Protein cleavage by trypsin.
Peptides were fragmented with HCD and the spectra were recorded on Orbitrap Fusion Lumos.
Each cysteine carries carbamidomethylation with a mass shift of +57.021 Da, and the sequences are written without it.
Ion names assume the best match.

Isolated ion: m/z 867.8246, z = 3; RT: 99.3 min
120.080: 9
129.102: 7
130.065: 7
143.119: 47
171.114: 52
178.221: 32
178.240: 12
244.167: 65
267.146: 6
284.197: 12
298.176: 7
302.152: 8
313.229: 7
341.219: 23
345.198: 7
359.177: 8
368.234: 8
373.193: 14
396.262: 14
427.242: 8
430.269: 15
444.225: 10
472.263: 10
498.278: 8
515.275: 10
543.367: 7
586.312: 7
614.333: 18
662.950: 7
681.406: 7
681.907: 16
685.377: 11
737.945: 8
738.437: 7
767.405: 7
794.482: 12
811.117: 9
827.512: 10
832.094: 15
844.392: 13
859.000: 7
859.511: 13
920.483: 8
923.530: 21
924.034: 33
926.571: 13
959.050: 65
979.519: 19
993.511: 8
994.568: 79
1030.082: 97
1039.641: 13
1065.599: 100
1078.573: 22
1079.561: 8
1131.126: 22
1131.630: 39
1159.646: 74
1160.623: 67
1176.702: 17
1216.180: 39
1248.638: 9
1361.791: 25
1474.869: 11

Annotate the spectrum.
[(244.167, "y_2"), (430.269, "y_4"), (827.512, "y_8"), (926.571, "y_9"), (1039.641, "y_10"), (1176.702, "y_11"), (1361.791, "y_13"), (681.406, "y_13^2+"), (1474.869, "y_14"), (737.945, "y_14^2+"), (794.482, "y_15^2+"), (859.000, "y_16^2+"), (923.530, "y_17^2+"), (959.050, "y_18^2+"), (994.568, "y_19^2+"), (1030.082, "y_20^2+"), (1065.599, "y_21^2+"), (1131.126, "y_22^2+"), (1159.646, "y_23^2+"), (1216.180, "y_24^2+"), (811.117, "y_24^3+"), (171.114, "b_2"), (284.197, "b_3"), (341.219, "b_4"), (472.263, "b_5"), (614.333, "b_7"), (685.377, "b_8"), (129.102, "y_1-H2O"), (143.119, "a_2"), (373.193, "internal LGMA"), (924.034, "y_17^2+ iso1"), (1131.630, "y_22^2+ iso1")]

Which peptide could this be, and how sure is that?
AVLGMAAAAEELLGQHLVQGVISVPK
Est. probability: 0.99